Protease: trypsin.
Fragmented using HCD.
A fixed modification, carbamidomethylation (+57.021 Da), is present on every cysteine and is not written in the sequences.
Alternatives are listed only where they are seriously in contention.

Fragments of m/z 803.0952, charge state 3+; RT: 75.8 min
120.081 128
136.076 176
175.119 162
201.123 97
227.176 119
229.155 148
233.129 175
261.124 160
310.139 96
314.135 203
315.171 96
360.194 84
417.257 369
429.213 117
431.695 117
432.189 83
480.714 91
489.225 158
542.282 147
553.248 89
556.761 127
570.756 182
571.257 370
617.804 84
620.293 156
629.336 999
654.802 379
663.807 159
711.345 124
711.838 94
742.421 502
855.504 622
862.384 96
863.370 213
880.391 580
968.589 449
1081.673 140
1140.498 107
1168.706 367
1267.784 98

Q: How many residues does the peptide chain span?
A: 21 amino acid residues.

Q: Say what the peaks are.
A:
- Imm-Y, 136.08
- y1, 175.12
- int. SL, 201.12
- int. LL, 227.18
- int. PY-CO, 233.13
- int. PY, 261.12
- int. DPP, 310.14
- y5++, 315.17
- int. PYV, 360.19
- y3, 417.26
- b8-H2O++, 431.70
- b8-NH3++, 432.19
- b9-NH3++, 480.71
- b9++, 489.23
- b5-H2O, 553.25
- b10++, 570.76
- b5, 571.26
- b11++, 620.29
- y5, 629.34
- b12-H2O++, 654.80
- b12++, 663.81
- b13-H2O++, 711.35
- b13-NH3++, 711.84
- y6, 742.42
- y7, 855.50
- b8-H2O, 862.38
- b8-NH3, 863.37
- b8, 880.39
- y8, 968.59
- y9, 1081.67
- b10, 1140.50
- y10, 1168.71
- y11, 1267.78

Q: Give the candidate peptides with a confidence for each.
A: QNGRDPPDPYVSLLLLPDKNR (confidence 0.99)

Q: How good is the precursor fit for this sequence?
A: Against the calculated m/z of 803.0958, the error is -0.7 ppm.